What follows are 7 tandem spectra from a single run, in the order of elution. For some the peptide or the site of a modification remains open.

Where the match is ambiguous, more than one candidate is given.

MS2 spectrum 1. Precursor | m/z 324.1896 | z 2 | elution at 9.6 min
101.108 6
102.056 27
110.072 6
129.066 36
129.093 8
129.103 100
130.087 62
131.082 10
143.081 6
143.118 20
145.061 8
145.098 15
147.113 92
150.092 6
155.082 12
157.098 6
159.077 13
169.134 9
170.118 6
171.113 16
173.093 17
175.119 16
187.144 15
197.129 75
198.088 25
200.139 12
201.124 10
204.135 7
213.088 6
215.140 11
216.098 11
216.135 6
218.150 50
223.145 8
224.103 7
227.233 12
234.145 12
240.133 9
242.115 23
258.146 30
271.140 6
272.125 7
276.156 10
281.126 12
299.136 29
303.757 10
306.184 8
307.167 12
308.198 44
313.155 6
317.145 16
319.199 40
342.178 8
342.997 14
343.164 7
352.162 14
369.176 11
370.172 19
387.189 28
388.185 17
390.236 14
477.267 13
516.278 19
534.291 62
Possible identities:
1) LGSATAK | fairly confident, 95%
PTMs: none; Elemental formula: C27H50N8O10; Error: -0.5 ppm; Explained intensity: 49%; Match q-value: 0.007
Fragment assignments:
101.108 6 imm K
102.056 27 ?
110.072 6 ?
129.066 36 ?
129.093 8 ?
129.103 100 y1-H2O
130.087 62 y1-NH3
131.082 10 ?
143.081 6 ?
143.118 20 a2
145.061 8 ?
145.098 15 ?
147.113 92 y1
150.092 6 ?
155.082 12 ?
157.098 6 ?
159.077 13 ?
169.134 9 ?
170.118 6 ?
171.113 16 b2
173.093 17 ?
175.119 16 ?
187.144 15 ?
197.129 75 ?
198.088 25 internal GSA-H2O
200.139 12 y2-H2O
201.124 10 y2-NH3
204.135 7 ?
213.088 6 ?
215.140 11 ?
216.098 11 internal GSA
216.135 6 ?
218.150 50 y2
223.145 8 ?
224.103 7 ?
227.233 12 ?
234.145 12 ?
240.133 9 b3-H2O
242.115 23 ?
258.146 30 b3
271.140 6 ?
272.125 7 ?
276.156 10 ?
281.126 12 ?
299.136 29 ?
303.757 10 ?
306.184 8 ?
307.167 12 ?
308.198 44 ?
313.155 6 ?
317.145 16 internal GSAT
319.199 40 y3
342.178 8 ?
342.997 14 ?
343.164 7 ?
352.162 14 ?
369.176 11 ?
370.172 19 ?
387.189 28 ?
388.185 17 ?
390.236 14 y4
477.267 13 y5
516.278 19 y6-H2O
534.291 62 y6

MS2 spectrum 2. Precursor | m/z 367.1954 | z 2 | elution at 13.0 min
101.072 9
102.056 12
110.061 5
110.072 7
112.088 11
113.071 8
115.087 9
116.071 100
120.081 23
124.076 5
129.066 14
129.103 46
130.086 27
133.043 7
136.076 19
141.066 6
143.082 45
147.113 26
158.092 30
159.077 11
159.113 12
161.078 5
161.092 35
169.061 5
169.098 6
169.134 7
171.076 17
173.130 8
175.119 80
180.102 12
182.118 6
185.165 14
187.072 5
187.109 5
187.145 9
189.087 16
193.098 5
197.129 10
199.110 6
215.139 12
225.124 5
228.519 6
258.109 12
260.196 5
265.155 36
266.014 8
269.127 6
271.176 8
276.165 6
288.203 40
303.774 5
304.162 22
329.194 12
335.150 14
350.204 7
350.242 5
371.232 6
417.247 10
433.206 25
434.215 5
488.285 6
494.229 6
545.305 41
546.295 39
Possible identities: unidentified

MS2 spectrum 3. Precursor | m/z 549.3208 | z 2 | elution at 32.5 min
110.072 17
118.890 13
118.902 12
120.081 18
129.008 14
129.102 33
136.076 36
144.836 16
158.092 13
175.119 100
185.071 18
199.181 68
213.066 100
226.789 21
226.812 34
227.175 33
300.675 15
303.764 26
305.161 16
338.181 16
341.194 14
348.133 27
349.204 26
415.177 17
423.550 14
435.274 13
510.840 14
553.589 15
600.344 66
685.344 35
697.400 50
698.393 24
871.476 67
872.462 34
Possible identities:
1) LLSSPPSVAAR | tentative, 60%
2) something else | tentative, 40%
Fragment assignments:
110.072 17 ?
118.890 13 ?
118.902 12 ?
120.081 18 ?
129.008 14 ?
129.102 33 ?
136.076 36 ?
144.836 16 ?
158.092 13 y1-NH3
175.119 100 y1
185.071 18 ?
199.181 68 a2
213.066 100 ?
226.789 21 ?
226.812 34 ?
227.175 33 b2
300.675 15 y6^2
303.764 26 ?
305.161 16 ?
338.181 16 ?
341.194 14 ?
348.133 27 ?
349.204 26 y7^2
415.177 17 ?
423.550 14 ?
435.274 13 ?
510.840 14 ?
553.589 15 ?
600.344 66 y6
685.344 35 ?
697.400 50 y7
698.393 24 ?
871.476 67 y9
872.462 34 ?

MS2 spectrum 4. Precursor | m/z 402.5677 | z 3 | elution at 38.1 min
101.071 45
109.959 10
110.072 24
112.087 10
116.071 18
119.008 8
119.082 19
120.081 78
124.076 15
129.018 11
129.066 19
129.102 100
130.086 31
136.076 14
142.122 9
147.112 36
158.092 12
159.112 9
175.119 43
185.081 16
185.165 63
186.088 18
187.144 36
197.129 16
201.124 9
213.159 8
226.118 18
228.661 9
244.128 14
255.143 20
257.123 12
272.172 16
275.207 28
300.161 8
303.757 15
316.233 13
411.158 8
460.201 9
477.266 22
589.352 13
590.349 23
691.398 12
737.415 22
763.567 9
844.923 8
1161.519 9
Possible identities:
1) VIAGQFLSDKK | fairly confident, 95%
PTMs: none; Elemental formula: C55H92N14O16; Error: -0.3 ppm; Explained intensity: 48%; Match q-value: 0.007
Fragment assignments:
101.071 45 imm Q
109.959 10 ?
110.072 24 ?
112.087 10 ?
116.071 18 ?
119.008 8 ?
119.082 19 ?
120.081 78 imm F
124.076 15 ?
129.018 11 ?
129.066 19 ?
129.102 100 y1-H2O
130.086 31 y1-NH3
136.076 14 ?
142.122 9 ?
147.112 36 y1
158.092 12 ?
159.112 9 ?
175.119 43 ?
185.081 16 ?
185.165 63 a2
186.088 18 ?
187.144 36 ?
197.129 16 ?
201.124 9 ?
213.159 8 b2
226.118 18 ?
228.661 9 ?
244.128 14 ?
255.143 20 ?
257.123 12 internal AGQ
272.172 16 ?
275.207 28 y2
300.161 8 ?
303.757 15 ?
316.233 13 ?
411.158 8 ?
460.201 9 ?
477.266 22 y4
589.352 13 ?
590.349 23 y5
691.398 12 ?
737.415 22 y6
763.567 9 ?
844.923 8 ?
1161.519 9 ?

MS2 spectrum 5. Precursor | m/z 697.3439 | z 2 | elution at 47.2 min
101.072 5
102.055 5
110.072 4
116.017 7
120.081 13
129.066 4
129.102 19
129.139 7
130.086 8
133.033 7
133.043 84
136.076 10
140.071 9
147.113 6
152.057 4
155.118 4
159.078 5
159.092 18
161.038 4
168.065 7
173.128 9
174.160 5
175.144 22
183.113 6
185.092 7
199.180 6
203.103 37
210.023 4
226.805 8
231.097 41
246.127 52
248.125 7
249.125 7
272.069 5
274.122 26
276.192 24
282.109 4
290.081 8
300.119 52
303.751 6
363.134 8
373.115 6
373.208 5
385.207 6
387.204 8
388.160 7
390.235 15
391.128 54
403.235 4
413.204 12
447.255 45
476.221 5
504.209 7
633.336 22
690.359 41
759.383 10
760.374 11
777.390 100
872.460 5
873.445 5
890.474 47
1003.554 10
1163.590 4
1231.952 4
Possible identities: none found

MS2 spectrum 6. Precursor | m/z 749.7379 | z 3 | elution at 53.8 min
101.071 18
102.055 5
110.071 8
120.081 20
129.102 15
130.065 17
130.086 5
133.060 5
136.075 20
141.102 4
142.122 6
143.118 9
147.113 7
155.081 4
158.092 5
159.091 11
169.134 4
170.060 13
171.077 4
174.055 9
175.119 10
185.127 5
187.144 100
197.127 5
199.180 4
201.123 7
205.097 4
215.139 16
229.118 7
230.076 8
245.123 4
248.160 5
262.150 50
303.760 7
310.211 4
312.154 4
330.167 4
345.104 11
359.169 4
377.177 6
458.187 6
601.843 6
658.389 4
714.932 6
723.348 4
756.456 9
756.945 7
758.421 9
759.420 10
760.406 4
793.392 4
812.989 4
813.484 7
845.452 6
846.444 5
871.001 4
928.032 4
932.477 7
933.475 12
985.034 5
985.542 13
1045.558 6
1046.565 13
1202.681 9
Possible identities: unidentified

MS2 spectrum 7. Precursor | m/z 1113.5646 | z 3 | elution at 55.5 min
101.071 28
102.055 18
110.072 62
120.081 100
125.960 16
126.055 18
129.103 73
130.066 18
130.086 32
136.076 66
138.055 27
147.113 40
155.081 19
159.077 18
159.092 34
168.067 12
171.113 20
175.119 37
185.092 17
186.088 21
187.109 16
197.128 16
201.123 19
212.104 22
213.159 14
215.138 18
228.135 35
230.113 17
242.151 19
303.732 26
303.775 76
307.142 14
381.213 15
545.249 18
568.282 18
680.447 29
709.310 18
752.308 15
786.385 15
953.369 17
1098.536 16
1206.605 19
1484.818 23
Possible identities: unassigned

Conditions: The analysed material came from Drosophila melanogaster. Sample details: extract: affinity pull-down. The proteins underwent trypsin digestion. Fragmentation by HCD; spectra measured on Q Exactive.